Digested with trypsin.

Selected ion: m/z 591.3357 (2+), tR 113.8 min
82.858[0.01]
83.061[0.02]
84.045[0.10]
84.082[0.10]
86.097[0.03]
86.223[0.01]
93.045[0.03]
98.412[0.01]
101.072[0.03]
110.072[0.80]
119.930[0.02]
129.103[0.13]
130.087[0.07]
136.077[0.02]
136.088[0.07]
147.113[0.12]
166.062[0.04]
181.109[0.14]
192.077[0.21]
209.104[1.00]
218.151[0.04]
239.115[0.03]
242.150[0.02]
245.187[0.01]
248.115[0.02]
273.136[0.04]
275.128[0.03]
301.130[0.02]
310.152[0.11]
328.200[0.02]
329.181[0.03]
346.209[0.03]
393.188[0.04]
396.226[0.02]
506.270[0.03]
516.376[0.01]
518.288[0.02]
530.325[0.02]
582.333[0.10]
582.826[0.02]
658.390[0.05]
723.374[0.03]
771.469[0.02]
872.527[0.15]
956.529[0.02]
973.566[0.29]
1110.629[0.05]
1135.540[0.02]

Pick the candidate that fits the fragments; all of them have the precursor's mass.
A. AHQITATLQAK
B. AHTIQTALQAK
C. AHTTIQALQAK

The answer is C. Matching b and y ions: 8 for A, 11 for B and 13 for C.

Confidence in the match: near certain
Annotation:
ion	m/z
y1	147.113
y2	218.151
y3	346.209
y5	530.325
y6	658.390
y7	771.469
y8	872.527
y9	973.566
y10	1110.629
b2	209.104
b3	310.152
b7	723.374
b10++	518.288
y1-H2O	129.103
y1-NH3	130.087
y3-H2O	328.200
y3-NH3	329.181
y9-NH3	956.529
b4-H2O	393.188
b5-H2O	506.270
a2	181.109
prec-H2O++	582.333
prec-NH3++	582.826
HT internal	239.115
IQ internal	242.150
imm(Q-NH3)	84.045
imm(K-NH3)	84.082
imm(L/I)	86.097
imm(Q)	101.072
imm(H)	110.072